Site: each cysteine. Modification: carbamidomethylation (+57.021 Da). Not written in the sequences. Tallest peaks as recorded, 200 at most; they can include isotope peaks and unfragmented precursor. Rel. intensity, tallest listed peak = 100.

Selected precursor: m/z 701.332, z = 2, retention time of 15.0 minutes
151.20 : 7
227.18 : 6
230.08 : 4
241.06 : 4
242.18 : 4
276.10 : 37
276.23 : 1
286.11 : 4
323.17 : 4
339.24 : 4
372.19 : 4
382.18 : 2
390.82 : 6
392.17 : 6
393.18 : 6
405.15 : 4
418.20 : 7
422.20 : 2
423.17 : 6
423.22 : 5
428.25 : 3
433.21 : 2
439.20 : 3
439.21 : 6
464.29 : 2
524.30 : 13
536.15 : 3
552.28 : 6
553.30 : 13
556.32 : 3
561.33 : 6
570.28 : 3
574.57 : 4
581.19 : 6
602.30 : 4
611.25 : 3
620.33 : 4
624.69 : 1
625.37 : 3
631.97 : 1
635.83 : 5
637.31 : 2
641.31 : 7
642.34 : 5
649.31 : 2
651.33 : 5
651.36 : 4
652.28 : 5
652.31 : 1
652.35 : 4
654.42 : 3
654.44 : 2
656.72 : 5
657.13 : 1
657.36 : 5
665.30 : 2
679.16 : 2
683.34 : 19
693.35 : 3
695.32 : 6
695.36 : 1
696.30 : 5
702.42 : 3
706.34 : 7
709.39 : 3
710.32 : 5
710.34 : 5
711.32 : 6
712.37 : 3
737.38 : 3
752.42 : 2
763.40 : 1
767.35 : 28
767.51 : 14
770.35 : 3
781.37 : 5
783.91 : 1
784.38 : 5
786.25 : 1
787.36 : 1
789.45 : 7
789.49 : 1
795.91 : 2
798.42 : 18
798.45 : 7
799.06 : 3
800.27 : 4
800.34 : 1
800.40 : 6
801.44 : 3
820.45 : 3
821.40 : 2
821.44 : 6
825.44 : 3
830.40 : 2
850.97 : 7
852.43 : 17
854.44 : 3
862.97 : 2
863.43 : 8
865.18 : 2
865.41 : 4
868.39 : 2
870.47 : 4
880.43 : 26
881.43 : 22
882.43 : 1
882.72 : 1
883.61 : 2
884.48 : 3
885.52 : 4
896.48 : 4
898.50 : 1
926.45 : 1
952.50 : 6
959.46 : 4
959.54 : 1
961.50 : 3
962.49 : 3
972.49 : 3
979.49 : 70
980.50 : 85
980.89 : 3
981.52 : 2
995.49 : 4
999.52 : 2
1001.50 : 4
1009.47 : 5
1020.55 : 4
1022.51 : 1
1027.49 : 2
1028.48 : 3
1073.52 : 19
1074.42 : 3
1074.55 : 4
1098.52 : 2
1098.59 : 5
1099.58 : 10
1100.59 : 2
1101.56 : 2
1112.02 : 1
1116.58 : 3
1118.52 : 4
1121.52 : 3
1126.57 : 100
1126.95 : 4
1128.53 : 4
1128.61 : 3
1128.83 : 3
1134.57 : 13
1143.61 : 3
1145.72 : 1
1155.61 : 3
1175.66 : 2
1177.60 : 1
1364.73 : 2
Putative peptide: DNVPFHGLVFPC
Assignment confidence: 98%
Runners-up: -
Chemical formula: C65H92N16O17S
Calculated monoisotopic mass: 1400.6547 Da
Intensity explained: 43%
Bonds covered: 7 of 11
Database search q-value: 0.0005
Organism: Mus musculus
Measured neutral mass: 1400.649 Da
Peptide ends: one end was not made by the enzyme
Ions assigned: b2 at 230.08 | y2 at 276.10 | y3 at 423.17 | b6 at 710.32 | b7 at 767.35 | a8 at 852.43 | b8 at 880.43 | b8 isotope at 881.43 | b9-H2O at 961.50 | b9 at 979.49 | b9 isotope at 980.50 | y9 at 1073.52 | b10 at 1126.57

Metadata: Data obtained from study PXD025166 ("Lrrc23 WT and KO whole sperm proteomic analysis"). The sample analysed here came from Mus musculus. Sample details: material: sperm; genotype: wild type; extract: urea lysate, trypsin digest. The protease here was trypsin. The instrument in this experiment was timsTOF Pro.